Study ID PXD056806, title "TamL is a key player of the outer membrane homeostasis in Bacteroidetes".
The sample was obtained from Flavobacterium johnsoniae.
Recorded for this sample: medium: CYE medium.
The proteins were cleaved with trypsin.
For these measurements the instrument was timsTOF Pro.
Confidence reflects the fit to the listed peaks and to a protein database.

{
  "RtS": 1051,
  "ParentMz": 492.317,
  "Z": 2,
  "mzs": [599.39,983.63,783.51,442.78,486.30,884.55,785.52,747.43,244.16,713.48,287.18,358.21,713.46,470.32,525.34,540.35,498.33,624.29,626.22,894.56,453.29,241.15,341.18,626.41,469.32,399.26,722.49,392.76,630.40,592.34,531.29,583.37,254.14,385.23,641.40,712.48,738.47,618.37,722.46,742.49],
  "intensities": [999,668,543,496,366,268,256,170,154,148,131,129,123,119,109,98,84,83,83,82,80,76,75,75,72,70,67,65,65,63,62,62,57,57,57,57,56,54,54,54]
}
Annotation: 244.16 (y(2) +PK), 358.21 (y(3) +N), 486.30 (y(4) +K), 599.39 (y(5) +L), 712.48 (y(6) +I), 783.51 (y(7) +A), 884.55 (y(8) +T), 442.78 (y(8)^2+), 498.33 (b(5)), 626.41 (b(6) +K), 341.18 (y(3)-17), 722.46 (b(7)-18), 983.63 (parent), 399.26 (internal TAIL)
Likeliest peptide: VTAILKNPK
Confidence: near certain, 99%
Alternatives: none in contention
PTMs: none; Molecular formula: C45H82N12O12; Calculated mass: 982.6175 Da; Bond coverage: 7 of 8; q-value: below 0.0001; Neutral mass: 982.619 Da